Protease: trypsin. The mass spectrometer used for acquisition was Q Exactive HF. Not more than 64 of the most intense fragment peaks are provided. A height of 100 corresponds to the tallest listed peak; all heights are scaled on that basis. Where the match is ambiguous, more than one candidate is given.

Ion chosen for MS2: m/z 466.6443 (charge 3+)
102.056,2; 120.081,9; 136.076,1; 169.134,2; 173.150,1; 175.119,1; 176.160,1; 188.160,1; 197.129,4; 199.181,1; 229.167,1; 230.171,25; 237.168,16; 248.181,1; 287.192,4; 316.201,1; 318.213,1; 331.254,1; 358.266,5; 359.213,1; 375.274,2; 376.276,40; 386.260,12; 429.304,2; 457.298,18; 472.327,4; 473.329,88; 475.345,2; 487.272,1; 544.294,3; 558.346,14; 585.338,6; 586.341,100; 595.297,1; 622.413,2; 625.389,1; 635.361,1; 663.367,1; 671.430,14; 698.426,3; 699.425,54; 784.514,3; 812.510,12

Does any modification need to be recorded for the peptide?
Yes, it has a TMT 6/10/11-plex tag on the N-terminus and a TMT 6/10/11-plex tag on K8.

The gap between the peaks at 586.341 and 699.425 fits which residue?
The spacing of 113.084 matches leucine or isoleucine (L/I), whose residue mass is 113.084.

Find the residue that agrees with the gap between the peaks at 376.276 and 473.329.
The difference is 97.053, which corresponds to proline (P), residue mass 97.053.

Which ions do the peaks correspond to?
y1 (376.276) | y2 (473.329) | y2++ (237.168) | b2 (457.298) | b3 (586.341) | b4 (699.425) | b5 (812.510) | y1-H2O (358.266) | a2 (429.304) | a3 (558.346) | a4 (671.430) | a5 (784.514) | imm E (102.056) | cleaved tag (230.171)

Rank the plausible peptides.
[TMT6plex]-NLELLIPK[TMT6plex] 90%; or [TMT6plex]-QLDLLLPK[TMT6plex] 5%

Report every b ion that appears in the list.
b2, b3, b4 and b5.

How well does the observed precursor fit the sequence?
Using the theoretical m/z of 466.6426, one obtains an error of +3.7 ppm.

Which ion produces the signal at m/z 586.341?
The peak at m/z 586.341 is the ion b3, which here means the first 3 residues (NLE), charge 1+.